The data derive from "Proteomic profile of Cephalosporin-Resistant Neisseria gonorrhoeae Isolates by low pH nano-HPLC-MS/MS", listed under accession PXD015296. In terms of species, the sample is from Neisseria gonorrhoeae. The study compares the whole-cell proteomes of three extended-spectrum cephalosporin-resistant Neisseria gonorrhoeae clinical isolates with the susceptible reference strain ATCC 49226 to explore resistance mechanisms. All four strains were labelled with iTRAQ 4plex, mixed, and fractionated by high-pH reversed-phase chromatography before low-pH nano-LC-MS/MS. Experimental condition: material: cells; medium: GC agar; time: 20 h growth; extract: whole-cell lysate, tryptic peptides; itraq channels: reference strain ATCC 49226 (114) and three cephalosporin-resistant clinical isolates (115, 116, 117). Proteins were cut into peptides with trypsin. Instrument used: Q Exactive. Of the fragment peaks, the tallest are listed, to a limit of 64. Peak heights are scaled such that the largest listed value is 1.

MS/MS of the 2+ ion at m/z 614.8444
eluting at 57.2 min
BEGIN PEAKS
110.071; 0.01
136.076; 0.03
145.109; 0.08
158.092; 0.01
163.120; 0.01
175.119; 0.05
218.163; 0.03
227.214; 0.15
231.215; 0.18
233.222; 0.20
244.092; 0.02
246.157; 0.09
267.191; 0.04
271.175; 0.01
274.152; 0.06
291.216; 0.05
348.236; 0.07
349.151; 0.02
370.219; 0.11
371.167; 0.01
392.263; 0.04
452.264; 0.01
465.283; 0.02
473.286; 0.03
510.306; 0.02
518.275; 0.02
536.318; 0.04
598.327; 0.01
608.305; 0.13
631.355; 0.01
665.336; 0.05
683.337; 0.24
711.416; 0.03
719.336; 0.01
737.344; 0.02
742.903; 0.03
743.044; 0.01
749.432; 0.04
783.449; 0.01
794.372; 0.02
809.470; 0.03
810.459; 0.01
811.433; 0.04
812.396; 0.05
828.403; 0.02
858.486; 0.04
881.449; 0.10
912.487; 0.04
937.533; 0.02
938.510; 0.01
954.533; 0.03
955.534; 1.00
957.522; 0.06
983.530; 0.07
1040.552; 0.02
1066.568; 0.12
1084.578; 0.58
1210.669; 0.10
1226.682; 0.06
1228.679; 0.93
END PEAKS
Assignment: [iTRAQ4plex]-TAYGQYLLR
Confidence: 0.90
Mods: an iTRAQ 4-plex tag on the N-terminus
Elemental formula: C54[13C]3H89N14[15N]O15
Calculated monoisotopic mass: 1227.6734 Da
Precursor error: +0.7 ppm
Bonds covered: 6 of 8
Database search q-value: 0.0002
Taxon: Neisseria gonorrhoeae
Peak assignments:
ion	m/z
y1	175.119
y6	749.432
y7	912.487
y8	983.530
b1	246.157
b5	665.336
b6	828.403
y1-NH3	158.092
y2-NH3	271.175
a1	218.163
a3	452.264
parent	1228.679
imm(Y)	136.076
whole tag	145.109